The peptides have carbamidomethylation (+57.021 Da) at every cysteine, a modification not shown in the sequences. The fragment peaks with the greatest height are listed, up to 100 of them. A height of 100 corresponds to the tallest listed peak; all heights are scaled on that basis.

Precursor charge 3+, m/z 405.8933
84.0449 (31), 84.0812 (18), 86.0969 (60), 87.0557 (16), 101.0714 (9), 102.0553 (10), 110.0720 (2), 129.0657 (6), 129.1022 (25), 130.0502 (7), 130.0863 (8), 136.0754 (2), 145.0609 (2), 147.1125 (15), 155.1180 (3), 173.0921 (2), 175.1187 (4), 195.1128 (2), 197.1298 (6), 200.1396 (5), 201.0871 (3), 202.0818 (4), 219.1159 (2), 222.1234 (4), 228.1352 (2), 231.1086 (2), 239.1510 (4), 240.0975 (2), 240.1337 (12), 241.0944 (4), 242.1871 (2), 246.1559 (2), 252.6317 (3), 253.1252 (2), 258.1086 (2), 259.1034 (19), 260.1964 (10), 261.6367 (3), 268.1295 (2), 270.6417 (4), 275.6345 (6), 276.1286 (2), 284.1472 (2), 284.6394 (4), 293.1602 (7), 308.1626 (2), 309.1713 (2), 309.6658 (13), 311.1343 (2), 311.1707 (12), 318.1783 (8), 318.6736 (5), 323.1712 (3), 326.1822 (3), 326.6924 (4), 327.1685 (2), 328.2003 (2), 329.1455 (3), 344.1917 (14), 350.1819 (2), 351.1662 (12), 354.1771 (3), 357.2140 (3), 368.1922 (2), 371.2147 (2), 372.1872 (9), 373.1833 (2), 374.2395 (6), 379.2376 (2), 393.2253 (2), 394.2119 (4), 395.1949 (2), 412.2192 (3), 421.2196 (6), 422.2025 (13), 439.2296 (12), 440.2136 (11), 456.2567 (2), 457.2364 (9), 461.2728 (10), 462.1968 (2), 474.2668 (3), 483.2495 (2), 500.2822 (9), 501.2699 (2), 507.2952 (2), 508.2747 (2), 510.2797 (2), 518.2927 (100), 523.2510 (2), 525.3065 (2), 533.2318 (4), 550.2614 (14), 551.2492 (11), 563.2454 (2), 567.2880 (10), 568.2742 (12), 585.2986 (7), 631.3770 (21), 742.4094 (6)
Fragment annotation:
ion	m/z
y1	147.1125
y2	260.1964
y3	374.2395
y4	461.2728
y5	518.2927
y6	631.3770
b3	328.2003
b4	457.2364
b5	585.2986
y1-H2O	129.1022
y1-NH3	130.0863
y2-H2O	242.1871
y3-NH3	357.2140
y5-H2O	500.2822
y5-NH3	501.2699
y7-NH3	742.4094
y7-H2O++	371.2147
b2-H2O	239.1510
b2-NH3	240.1337
b3-NH3	311.1707
b4-H2O	439.2296
b4-NH3	440.2136
b5-H2O	567.2880
b5-NH3	568.2742
b5-H2O++	284.1472
b5-NH3++	284.6394
a1	101.0714
internal GS	145.0609
internal AE-CO	173.0921
internal KA	200.1396
internal AE	201.0871
internal SN	202.0818
internal NI	228.1352
internal EQ-H2O	240.0975
internal GSN-H2O	241.0944
internal EQ	258.1086
internal GSN	259.1034
internal AEQ-H2O	311.1343
internal AEQ	329.1455
internal IGSN	372.1872
immonium E-H2O	84.0449
immonium K-NH3	84.0812
immonium L/I	86.0969
immonium N	87.0557
immonium E	102.0553
Potential peptides:
- QKAEQIGSNIK (high, 99%)
PTMs: none; Molecular formula: C51H90N16O18; Calculated monoisotopic mass: 1214.6619 Da; Precursor error: -3.1 ppm; Share of listed intensity explained: 70%; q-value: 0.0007; Species: Segatella baroniae; Residues whose order the peaks leave open: Q1-A3

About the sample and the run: Derived from Segatella baroniae B14. Recorded for this sample: strain: B14; material: cells; medium: M2-B. Digestion was done with trypsin. Acquisition details: instrument Q Exactive HF, fragmentation HCD.